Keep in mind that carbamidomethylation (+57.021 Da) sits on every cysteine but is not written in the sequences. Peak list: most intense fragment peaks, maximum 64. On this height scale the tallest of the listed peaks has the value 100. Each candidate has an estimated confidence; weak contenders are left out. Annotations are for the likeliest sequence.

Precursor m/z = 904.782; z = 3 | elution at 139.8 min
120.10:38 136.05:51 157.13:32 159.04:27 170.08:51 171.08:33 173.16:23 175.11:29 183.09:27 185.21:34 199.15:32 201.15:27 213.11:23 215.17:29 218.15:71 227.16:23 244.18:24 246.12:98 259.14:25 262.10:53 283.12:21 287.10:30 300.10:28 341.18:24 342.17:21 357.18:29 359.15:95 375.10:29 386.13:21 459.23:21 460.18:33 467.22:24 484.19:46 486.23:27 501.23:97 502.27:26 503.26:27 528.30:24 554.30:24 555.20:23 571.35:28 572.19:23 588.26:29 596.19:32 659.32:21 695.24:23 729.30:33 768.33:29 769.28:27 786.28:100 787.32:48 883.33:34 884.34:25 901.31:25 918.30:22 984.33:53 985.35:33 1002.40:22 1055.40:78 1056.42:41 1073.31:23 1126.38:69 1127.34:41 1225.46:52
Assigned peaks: no ion series assigned
Top hit: unassigned
Neutral mass: 2711.324 Da

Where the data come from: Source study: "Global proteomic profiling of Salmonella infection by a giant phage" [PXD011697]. The specimen is from Salmonella phage SPN3US. Experimental condition: material: cells; medium: M9CA medium with glucose. Protein digestion was performed with trypsin. Note that the instrument was Orbitrap Fusion Lumos. MS2 resolution: low (0.5 m/z tolerance).